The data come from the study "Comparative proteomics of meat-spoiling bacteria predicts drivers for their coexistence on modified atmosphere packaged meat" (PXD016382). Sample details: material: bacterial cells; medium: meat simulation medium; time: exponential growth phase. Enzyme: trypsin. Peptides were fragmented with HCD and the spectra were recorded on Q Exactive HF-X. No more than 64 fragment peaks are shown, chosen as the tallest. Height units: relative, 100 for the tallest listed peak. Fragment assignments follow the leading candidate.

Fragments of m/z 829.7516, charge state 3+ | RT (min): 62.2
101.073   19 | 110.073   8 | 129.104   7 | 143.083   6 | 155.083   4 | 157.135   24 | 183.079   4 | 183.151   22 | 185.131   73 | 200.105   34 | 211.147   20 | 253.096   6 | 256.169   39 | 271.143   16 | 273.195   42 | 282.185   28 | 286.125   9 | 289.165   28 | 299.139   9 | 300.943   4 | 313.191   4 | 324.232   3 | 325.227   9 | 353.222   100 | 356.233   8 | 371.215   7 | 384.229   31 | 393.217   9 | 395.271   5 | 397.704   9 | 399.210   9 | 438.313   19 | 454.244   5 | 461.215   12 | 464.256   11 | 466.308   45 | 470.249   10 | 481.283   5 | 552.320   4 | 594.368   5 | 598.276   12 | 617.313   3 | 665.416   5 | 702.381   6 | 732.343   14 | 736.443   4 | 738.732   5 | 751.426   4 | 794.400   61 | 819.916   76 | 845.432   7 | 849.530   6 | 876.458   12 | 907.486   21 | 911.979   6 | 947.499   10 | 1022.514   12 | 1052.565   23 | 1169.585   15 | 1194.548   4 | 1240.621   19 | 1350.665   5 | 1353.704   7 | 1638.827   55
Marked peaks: 110.073 = imm. H | 845.432 = y14-H2O++ | 129.104 = y1-H2O | 253.096 = b2 | 1194.548 = b11
Proposed peptide: HDGILEDEDGIKELFMELQQK (prob. 0.45); none of these (prob. 0.55)
Measured neutral mass: 2486.233 Da